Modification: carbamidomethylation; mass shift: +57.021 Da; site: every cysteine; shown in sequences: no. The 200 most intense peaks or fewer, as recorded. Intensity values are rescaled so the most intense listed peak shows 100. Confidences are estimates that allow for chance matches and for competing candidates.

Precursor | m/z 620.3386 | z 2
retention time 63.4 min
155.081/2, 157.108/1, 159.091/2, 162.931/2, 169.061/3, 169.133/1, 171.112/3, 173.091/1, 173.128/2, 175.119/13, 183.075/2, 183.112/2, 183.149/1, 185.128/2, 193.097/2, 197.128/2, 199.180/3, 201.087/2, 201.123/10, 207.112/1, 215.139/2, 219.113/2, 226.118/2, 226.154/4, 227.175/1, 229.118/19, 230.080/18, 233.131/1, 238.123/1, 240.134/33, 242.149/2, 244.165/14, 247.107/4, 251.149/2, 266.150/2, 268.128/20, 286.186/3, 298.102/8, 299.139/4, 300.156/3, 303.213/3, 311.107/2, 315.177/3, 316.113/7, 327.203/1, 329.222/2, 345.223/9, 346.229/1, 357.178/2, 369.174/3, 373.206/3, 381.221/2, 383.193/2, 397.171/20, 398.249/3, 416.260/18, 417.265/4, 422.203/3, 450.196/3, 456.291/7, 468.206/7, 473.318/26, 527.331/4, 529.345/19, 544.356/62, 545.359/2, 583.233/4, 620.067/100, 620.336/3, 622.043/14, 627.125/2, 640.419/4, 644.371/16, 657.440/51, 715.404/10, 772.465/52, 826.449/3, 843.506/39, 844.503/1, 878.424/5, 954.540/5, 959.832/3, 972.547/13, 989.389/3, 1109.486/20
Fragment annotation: y2 at 303.21; y4 at 473.32; y5 at 544.36; y6 at 657.44; y6^2+ at 329.22; y7 at 772.47; y8 at 843.51; y9 at 972.55; b2 at 169.06; b3 at 268.13; b4 at 397.17; b5 at 468.21; b6 at 583.23; y2-NH3 at 286.19; y4-NH3 at 456.29; y5-NH3 at 527.33; y9-H2O at 954.54; b5-H2O at 450.20; a3 at 240.13; a4 at 369.17; precursor^2+ at 620.34; internal-GL at 171.11; internal-EA-CO at 173.09; internal-EA-H2O at 183.08; internal-IA at 185.13; internal-EA at 201.09; internal-VE-CO at 201.12; internal-VE at 229.12; internal-IAG at 242.15; internal-EAD-H2O at 298.10; internal-VEA at 300.16; internal-EAD at 316.11; internal-GVEA at 357.18; internal-AGLR at 398.25; y5 isotope at 545.36; y8 isotope at 844.50
Best candidate: [Gln->pyro-Glu]-QGVEADIAGLRK
Probability: 99%
Elemental formula: C53H90N16O18
Monoisotopic mass: 1238.6619 Da
Precursor mass error: +0.6 ppm
Matched intensity: 56%
Cleavages seen: 8 of 11
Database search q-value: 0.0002
Neutral mass: 1238.663 Da

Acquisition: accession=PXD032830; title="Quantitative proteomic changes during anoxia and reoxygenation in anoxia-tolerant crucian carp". Sample details: organism: Carassius carassius. Protein cleavage by trypsin. The experiment used Q Exactive as its mass spectrometer.